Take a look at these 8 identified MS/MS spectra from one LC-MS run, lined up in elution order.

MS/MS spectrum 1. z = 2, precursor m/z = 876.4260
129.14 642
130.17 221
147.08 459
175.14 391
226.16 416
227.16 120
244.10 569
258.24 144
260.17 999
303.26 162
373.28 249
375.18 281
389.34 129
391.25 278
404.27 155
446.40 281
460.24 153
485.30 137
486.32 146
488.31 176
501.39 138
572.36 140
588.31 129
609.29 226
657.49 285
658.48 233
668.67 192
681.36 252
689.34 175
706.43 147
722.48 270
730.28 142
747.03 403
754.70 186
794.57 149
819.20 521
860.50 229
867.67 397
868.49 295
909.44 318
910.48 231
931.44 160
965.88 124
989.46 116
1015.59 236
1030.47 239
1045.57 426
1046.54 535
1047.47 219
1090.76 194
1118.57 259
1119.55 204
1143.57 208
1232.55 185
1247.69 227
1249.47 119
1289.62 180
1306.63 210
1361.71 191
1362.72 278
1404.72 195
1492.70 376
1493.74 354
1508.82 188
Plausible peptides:
* DKFNECGHVLYADIK | 90%
Ions assigned: y1-H2O (129.14); y1 (147.08); b2-H2O (226.16); b2 (244.10); y2 (260.17); b3-H2O (373.28); y3 (375.18); b3 (391.25); y4 (446.40); b4-NH3 (488.31); b10++ (572.36); y5 (609.29); y12++ (681.36); b12++ (689.34); y6 (722.48); b13++ (747.03); y14++ (819.20); prec-H2O++ (867.67); b8 (931.44); y9 (1015.59); b9 (1030.47); y10 (1118.57); y10 isotope (1119.55); b10 (1143.57); y11 (1247.69); b11-NH3 (1289.62); b11 (1306.63); y12 (1361.71); b13 (1492.70); b13 isotope (1493.74); y13 (1508.82)

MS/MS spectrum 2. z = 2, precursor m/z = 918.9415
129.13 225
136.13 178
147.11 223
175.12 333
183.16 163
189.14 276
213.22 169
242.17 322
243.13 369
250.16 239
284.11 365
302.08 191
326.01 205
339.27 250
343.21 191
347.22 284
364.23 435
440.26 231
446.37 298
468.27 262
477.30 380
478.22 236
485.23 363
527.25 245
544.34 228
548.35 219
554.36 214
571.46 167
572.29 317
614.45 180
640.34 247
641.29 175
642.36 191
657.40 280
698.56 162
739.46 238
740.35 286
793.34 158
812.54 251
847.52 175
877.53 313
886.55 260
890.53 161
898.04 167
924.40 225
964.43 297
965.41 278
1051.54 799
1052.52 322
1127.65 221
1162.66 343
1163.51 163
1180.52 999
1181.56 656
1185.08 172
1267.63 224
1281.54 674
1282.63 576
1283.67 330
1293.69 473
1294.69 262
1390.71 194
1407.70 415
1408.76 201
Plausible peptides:
* STIQNLESSSNQALNCK | 90%
Ions assigned: y1-H2O (129.13); y1 (147.11); b2 (189.14); y2 (250.16); b3-H2O (284.11); b3 (302.08); y3-NH3 (347.22); y3 (364.23); y4 (477.30); b5-NH3 (527.25); b5 (544.34); y5 (548.35); b6-NH3 (640.34); b6 (657.40); y8 (877.53); y9 (964.43); y10 (1051.54); y10 isotope (1052.52); y11 (1180.52); y11 isotope (1181.56); y12 (1293.69); y12 isotope (1294.69); y13-NH3 (1390.71); y13 (1407.70); y13 isotope (1408.76)

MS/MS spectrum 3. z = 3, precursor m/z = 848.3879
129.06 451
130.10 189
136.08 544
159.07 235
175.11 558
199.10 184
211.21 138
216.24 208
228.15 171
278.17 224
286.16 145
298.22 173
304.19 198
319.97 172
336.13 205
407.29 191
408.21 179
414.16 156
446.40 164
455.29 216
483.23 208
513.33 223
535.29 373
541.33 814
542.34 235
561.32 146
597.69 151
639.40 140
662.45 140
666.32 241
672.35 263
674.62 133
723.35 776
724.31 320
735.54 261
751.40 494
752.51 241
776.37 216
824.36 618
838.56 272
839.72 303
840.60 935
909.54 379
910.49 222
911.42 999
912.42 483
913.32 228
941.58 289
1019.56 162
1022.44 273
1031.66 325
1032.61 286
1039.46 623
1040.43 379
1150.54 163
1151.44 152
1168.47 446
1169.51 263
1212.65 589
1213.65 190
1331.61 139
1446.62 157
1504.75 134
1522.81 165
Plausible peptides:
* VRDGLPLSASTDYEQSTGMQECR | 90%
Ions assigned: b2++ (129.06); immonium Y (136.08); y1 (175.11); a2 (228.15); y2 (278.17); b6++ (319.97); y3 (407.29); b9++ (455.29); a5 (513.33); y4 (535.29); b5 (541.33); b5 isotope (542.34); y5 (666.32); y6 (723.35); y6 isotope (724.31); b7 (751.40); b7 isotope (752.51); y7 (824.36); b8 (838.56); b9 (909.54); b9 isotope (910.49); y8 (911.42); y8 isotope (912.42); y9-NH3 (1022.44); y9 (1039.46); y9 isotope (1040.43); y10-H2O (1150.54); y10 (1168.47); y10 isotope (1169.51); b12 (1212.65); b12 isotope (1213.65); y11 (1331.61); y12 (1446.62); b14 (1504.75)

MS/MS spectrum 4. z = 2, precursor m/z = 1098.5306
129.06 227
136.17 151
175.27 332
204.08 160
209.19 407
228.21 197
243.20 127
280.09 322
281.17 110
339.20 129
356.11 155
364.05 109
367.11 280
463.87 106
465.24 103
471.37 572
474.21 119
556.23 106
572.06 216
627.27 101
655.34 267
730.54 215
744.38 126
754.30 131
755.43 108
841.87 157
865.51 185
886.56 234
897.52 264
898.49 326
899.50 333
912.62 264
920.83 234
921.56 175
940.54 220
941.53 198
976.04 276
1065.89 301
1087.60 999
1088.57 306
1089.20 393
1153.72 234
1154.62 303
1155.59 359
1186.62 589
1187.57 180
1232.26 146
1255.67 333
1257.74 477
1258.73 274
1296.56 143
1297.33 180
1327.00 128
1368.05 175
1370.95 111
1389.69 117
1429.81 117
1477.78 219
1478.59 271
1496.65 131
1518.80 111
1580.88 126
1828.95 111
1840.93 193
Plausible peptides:
* LNQPYCGYAVGGSGVSATPAQR | 90%
Ions assigned: immonium Y (136.17); y1 (175.27); b2 (228.21); b3-NH3 (339.20); y4 (471.37); y7 (730.54); y9 (886.56); b8-H2O (921.56); y20-H2O++ (976.04); y12 (1087.60); y12 isotope (1088.57); prec-H2O++ (1089.20); y13 (1186.62); y13 isotope (1187.57); y14 (1257.74); y14 isotope (1258.73); y16 (1477.78); y17 (1580.88); y19 (1840.93)

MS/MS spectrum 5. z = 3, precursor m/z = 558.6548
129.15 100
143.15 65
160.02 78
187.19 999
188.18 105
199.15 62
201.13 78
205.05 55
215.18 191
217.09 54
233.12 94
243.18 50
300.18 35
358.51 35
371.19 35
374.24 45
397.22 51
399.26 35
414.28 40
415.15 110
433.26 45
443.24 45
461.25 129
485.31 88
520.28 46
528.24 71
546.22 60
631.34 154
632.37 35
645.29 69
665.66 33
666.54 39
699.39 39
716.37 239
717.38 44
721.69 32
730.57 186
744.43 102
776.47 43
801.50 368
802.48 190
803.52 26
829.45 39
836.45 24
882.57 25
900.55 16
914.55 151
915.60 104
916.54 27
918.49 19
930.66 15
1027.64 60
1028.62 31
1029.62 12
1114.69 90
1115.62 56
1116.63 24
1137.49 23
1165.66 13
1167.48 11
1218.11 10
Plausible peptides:
* TIECISLIGLAVGKEK | 90%
Ions assigned: y1-H2O (129.15); a2 (187.19); b2 (215.18); y4-H2O (443.24); y4 (461.25); y6 (631.34); y6 isotope (632.37); y14++ (730.57); y7 (744.43); y8 (801.50); y8 isotope (802.48); y9 (914.55); y9 isotope (915.60); y10 (1027.64); y10 isotope (1028.62); y11 or b11 (1114.69)

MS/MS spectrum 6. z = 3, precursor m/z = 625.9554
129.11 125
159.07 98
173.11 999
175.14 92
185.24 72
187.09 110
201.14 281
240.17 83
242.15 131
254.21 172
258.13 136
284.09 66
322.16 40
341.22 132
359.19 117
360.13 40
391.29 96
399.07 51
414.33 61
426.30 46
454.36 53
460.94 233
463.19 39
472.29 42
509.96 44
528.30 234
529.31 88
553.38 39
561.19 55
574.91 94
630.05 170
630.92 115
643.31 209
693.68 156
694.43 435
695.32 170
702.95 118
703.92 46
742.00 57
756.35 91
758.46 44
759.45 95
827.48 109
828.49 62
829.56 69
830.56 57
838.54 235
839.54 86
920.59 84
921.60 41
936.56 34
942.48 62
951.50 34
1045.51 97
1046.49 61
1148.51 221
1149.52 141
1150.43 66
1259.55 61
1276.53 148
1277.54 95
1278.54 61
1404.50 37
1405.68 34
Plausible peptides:
* SLGTIQQCCDAIDHLCR | 90%
Ions assigned: a2 (173.11); y1 (175.14); b2 (201.14); b3-H2O (240.17); b3 (258.13); y5++ (322.16); b4-H2O (341.22); b4 (359.19); b4 isotope (360.13); y3 (391.29); y7++ (414.33); y11+++ (426.30); b5-H2O (454.36); b5 (472.29); y4 (528.30); y4 isotope (529.31); y10++ (574.91); y5 (643.31); y12++ (702.95); y6 (756.35); y13++ (759.45); y7 (827.48); y7 isotope (828.49); y15-H2O++ (829.56); y15++ (838.54); y8 (942.48); y9 (1045.51); y9 isotope (1046.49); y10 (1148.51); y10 isotope (1149.52); y11-NH3 (1259.55); y11 (1276.53); y11 isotope (1277.54); y12 (1404.50); y12 isotope (1405.68)

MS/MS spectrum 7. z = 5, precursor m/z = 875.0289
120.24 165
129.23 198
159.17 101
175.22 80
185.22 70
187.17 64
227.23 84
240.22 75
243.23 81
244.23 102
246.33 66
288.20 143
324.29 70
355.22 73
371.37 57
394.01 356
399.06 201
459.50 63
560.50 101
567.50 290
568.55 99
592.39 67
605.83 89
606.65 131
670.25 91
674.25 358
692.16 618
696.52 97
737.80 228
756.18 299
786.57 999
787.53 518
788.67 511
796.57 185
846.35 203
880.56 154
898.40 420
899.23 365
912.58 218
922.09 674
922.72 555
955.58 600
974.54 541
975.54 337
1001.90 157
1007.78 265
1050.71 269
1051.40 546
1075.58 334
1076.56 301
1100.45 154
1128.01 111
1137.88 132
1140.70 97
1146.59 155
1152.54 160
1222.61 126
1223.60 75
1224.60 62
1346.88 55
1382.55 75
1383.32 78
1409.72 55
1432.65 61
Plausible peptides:
* KEKERPEISLPSDFEHTIHVGFDAVTGEFTGMPEQWAR | 90%
Precursor error: +0.3 ppm; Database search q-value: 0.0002; Residues whose order the peaks leave open: K1-L10, P11-H19, V20-D23, V25-G27, P33-E34, Q35-W36
Ions assigned: immonium F (120.24); immonium W (159.17); y1 (175.22); b2-H2O (240.22); y2 (246.33); y6++ (394.01); y7++ (459.50); y4 (560.50); b10++ (605.83); y6 (786.57); y6 isotope (787.53); b7-NH3 (880.56); b23+++ or y16++ (898.40); b24+++ (922.09); y8 (974.54); y8 isotope (975.54); b27+++ (1007.78); b28+++ (1050.71); y9 (1075.58); b19++ (1137.88); b31+++ (1152.54); y10 (1222.61); y10 isotope (1223.60); b23++ (1346.88); b24++ (1382.55)

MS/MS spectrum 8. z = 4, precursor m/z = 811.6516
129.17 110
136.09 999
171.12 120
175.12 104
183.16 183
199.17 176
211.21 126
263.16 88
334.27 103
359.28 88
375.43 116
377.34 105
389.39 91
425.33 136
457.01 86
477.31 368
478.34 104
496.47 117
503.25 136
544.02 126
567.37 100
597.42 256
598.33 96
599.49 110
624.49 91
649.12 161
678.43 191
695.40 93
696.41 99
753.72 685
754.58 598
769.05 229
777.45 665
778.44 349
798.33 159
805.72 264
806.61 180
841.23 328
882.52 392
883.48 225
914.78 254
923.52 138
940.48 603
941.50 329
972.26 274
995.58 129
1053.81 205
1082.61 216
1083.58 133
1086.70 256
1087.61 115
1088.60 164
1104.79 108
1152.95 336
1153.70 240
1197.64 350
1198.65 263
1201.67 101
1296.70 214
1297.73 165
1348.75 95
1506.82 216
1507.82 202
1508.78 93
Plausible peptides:
* TGNKYNVYPTYDFACPIVDSIEGVTHALR | 90%
Ions assigned: immonium Y (136.09); y1 (175.12); y3 (359.28); y7++ (377.34); b7++ (389.39); y14+++ (503.25); y5 (597.42); y5 isotope (598.33); y11++ (599.49); b6 or y6-H2O (678.43); y6 (696.41); y14++ (753.72); y21+++ (769.05); b7 (777.45); b7 isotope (778.44); y15++ (805.72); y16++ (841.23); y8 (882.52); y8 isotope (883.48); y17++ (914.78); b8-NH3 (923.52); b8 (940.48); b8 isotope (941.50); y18++ (972.26); y9 (995.58); y19++ (1053.81); y10 (1082.61); y10 isotope (1083.58); y21++ (1152.95); y11 (1197.64); y11 isotope (1198.65); y12 (1296.70); y12 isotope (1297.73); y14 (1506.82); y14 isotope (1507.82)

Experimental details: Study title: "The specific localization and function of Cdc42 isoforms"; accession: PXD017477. Species: Homo sapiens. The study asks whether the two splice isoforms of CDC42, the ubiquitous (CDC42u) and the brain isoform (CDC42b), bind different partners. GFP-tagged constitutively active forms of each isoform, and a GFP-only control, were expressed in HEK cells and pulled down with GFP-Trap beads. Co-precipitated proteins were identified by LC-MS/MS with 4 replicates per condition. Conditions of this sample: strain: HEK; material: cell lysate; extract: GFP-Trap immunoprecipitation, on-bead trypsin/LysC digest; time: 2 days after transfection. The enzyme used for digestion was trypsin. MS instrument: Orbitrap Fusion | fragmentation: HCD. Expect fragment mass errors of up to 0.5 m/z.